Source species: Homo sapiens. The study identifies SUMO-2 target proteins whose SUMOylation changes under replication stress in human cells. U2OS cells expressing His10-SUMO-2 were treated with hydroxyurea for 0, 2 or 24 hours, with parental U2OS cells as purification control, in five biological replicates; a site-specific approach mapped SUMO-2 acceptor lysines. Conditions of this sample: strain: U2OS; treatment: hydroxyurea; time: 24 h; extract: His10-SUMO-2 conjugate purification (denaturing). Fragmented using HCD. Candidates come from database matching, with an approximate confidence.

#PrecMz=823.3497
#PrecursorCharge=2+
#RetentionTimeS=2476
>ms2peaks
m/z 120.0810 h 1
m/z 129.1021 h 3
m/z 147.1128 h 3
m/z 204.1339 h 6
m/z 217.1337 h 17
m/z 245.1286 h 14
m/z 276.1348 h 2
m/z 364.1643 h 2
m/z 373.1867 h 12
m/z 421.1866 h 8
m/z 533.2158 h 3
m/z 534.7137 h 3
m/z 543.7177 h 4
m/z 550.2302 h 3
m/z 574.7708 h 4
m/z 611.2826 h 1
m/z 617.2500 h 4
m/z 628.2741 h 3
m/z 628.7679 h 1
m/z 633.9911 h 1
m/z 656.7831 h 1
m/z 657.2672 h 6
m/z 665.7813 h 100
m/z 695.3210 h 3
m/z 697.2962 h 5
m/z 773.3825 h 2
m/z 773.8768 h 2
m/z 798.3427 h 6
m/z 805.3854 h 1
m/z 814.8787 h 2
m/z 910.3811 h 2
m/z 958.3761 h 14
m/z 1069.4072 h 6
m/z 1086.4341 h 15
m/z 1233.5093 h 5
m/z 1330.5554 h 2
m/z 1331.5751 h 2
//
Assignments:
ion	m/z
immonium F	120.0810
y1-18	129.1021
y1	147.1128
y2	204.1339
int(PF-28)	217.1337
int(PF)	245.1286
int(FQ)	276.1348
y3	364.1643
int(PFQ)	373.1867
y4	421.1866
int(PFQC[Carbamidomethyl])	533.2158
y9-18^2+	534.7137
y9^2+	543.7177
y5	550.2302
y10^2+	617.2500
y11-18^2+	656.7831
y11-17^2+	657.2672
y11^2+	665.7813
y6	697.2962
y7	798.3427
y8	958.3761
y9-17	1069.4072
y9	1086.4341
y10	1233.5093
y11	1330.5554
Proposed peptide: GEKPFQC[Carbamidomethyl]TFEGC[Carbamidomethyl]GK selected as M+1 (0.90)
Modified residues: carbamidomethylation on C7 and carbamidomethylation on C12
Molecular formula: C70H105N19O23S2
Theoretical neutral mass: 1643.7072 Da
Bond coverage: 11 of 13
Order not fixed by the main ion series: G1-K3